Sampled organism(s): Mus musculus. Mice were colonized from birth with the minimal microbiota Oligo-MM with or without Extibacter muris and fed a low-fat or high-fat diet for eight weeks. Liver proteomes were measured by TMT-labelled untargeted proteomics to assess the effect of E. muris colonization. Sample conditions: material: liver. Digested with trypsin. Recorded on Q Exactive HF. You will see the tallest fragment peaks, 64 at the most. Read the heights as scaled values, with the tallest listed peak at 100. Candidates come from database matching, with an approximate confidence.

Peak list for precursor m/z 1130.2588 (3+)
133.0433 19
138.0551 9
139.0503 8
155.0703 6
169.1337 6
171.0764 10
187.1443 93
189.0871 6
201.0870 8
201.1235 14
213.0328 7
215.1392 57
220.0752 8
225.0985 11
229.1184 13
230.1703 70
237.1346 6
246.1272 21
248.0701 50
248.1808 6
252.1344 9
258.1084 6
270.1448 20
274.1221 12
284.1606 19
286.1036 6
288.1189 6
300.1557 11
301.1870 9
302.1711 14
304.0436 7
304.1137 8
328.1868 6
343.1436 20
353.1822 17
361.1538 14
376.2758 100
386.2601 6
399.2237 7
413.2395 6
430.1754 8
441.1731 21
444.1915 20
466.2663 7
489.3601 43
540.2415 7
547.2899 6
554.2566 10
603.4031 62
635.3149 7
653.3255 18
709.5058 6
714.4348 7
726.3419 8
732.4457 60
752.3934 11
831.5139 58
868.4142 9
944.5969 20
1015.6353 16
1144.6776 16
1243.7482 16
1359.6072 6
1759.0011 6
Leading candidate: TLSC[Carbamidomethyl]LSTSTDAASVVHSTDLVVEAIVENLK[TMT6plex]
Conf.: very likely
Next best: none close
Mods: carbamidomethylation on C4 and a TMT 6/10/11-plex tag on K30; Calculated monoisotopic mass: 3387.7646 Da; Error: -3.0 ppm; Intensity explained: 82%; Bonds covered: 12 of 29; Organism: Mus musculus; Observed mass: 3387.755 Da; Stretches of unproven order: T1-L2, C4-H16, S17-V21
Peak annotations: y1 at 376.2758 | y2 at 489.3601 | y3 at 603.4031 | y4 at 732.4457 | y5 at 831.5139 | y6 at 944.5969 | y7 at 1015.6353 | y8 at 1144.6776 | y9 at 1243.7482 | y14 at 1759.0011 | b2 at 215.1392 | b3 at 302.1711 | y4-H2O at 714.4348 | b3-H2O at 284.1606 | b4-H2O at 444.1915 | a2 at 187.1443 | int ST-H2O at 171.0764 | int ST at 189.0871 | int EA at 201.0870 | int LS at 201.1235 | int SC[Carbamidomethyl]-CO at 220.0752 | int HS at 225.0985 | int DL at 229.1184 | int VH at 237.1346 | int C[Carbamidomethyl]L-CO at 246.1272 | int SC[Carbamidomethyl] at 248.0701 | int DAA at 258.1084 | int C[Carbamidomethyl]L at 274.1221 | int STD-H2O at 286.1036 | int TDA at 288.1189 | int VEA at 300.1557 | int STD at 304.1137 | int DLV at 328.1868 | int LSC[Carbamidomethyl]-H2O at 343.1436 | int LSC[Carbamidomethyl] at 361.1538 | int VVEA at 399.2237 | int VEAI at 413.2395 | int HSTD at 441.1731 | imm C(cam) at 133.0433 | intact tag at 230.1703